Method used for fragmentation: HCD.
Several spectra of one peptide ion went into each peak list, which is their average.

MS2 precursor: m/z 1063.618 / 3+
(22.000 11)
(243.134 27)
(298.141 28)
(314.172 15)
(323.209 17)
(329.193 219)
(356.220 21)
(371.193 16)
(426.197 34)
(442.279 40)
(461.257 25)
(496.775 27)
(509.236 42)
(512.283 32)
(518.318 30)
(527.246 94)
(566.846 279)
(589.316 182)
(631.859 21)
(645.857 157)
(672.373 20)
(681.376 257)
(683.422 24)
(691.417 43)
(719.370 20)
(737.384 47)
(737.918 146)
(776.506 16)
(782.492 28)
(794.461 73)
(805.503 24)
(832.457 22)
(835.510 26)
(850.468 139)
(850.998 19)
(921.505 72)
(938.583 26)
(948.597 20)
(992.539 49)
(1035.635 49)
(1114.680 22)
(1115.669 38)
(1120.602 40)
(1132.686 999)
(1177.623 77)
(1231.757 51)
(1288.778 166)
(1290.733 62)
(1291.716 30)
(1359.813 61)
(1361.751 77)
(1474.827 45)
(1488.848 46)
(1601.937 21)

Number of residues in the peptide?
Number of residues: 32.

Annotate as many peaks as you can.
329.193 -> y3; 442.279 -> y4; 683.422 -> y6; 782.492 -> y7; 938.583 -> y9; 1035.635 -> y10; 518.318 -> y10 2+; 1132.686 -> y11; 566.846 -> y11 2+; 1231.757 -> y12; 1288.778 -> y13; 1359.813 -> y14; 1488.848 -> y15; 1601.937 -> y16; 298.141 -> b3; 426.197 -> b4; 527.246 -> b5; 737.384 -> b7; 850.468 -> b8; 921.505 -> b9; 992.539 -> b10; 1120.602 -> b11; 1177.623 -> b12; 1361.751 -> b14; 1474.827 -> b15; 1115.669 -> y11-NH3; 509.236 -> b5-H2O; 719.370 -> b7-H2O; 832.457 -> b8-H2O; 243.134 -> int. LE; 314.172 -> int. LEA; 356.220 -> int. LLE; 371.193 -> int. LEAG

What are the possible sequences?
PAEQTPLIAAQGIAILLEAGVPPGVVQLLPGR
Confidence: very high, 99%

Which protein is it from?
Bifunctional protein PutA (putA, P09546), residues 803 to 834.

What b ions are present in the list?
b3, b4, b5, b7, b8, b9, b10, b11, b12, b14 and b15.

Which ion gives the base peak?
It is y11 at m/z 1132.686: the last 11 residues (PPGVVQLLPGR), charge 1+.